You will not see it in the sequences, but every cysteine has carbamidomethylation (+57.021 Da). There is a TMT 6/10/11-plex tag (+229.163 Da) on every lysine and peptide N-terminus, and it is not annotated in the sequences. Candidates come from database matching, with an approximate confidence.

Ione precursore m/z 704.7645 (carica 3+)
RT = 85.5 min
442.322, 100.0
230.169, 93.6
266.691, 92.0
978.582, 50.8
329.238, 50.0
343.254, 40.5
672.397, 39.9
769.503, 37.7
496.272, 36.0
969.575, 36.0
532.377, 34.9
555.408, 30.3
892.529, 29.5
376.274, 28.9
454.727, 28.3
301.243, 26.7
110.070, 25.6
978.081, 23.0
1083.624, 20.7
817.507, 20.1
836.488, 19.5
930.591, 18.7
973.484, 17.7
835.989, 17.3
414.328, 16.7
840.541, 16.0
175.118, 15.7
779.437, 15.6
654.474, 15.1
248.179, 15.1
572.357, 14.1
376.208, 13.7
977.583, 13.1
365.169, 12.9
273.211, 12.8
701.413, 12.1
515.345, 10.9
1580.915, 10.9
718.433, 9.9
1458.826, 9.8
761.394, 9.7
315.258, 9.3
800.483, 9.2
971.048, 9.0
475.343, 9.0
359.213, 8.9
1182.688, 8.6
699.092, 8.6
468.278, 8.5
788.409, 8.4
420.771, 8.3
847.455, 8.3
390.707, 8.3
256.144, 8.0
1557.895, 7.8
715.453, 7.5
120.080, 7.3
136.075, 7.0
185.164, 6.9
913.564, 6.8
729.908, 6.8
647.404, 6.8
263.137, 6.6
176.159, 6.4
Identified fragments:
175.118 → y1
230.169 → whole tag
266.691 → y2^2+
301.243 → a1
329.238 → b1
414.328 → a2
442.322 → b2
532.377 → y2
555.408 → b3
572.357 → y8^2+
647.404 → y3
654.474 → b4
672.397 → y10^2+
699.092 → precursor-NH3^3+
701.413 → y4-NH3
718.433 → y4
729.908 → y11^2+
769.503 → b5
779.437 → y12^2+
800.483 → y5-NH3
817.507 → y5
835.989 → y13^2+
836.488 → y13^2+ isotope
840.541 → b6
892.529 → y14^2+
913.564 → y6-NH3
930.591 → y6
969.575 → b7
1083.624 → b8
1182.688 → b9
1458.826 → y11
1557.895 → y12
1580.915 → b13
Proposed peptide: VIIVDAENVLVADKR
Estimated probability: 0.99
Alternatives: n/a
Modifications: only the fixed ones; Molecular formula: C89[13C]8H168N22[15N]2O27; Error: -0.1 ppm; Bonds covered: 14 of 14; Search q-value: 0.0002; Measured neutral mass: 2111.272 Da; Residues whose order the peaks leave open: none

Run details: Species listed for the study: Homo sapiens and Mus musculus. Sample conditions: method: TMT isobaric labelling, high pH reversed-phase fractionation, nanoLC-MS/MS DDA; fraction: fraction 3. Enzymatic digestion was performed using trypsin. Frag. method: HCD.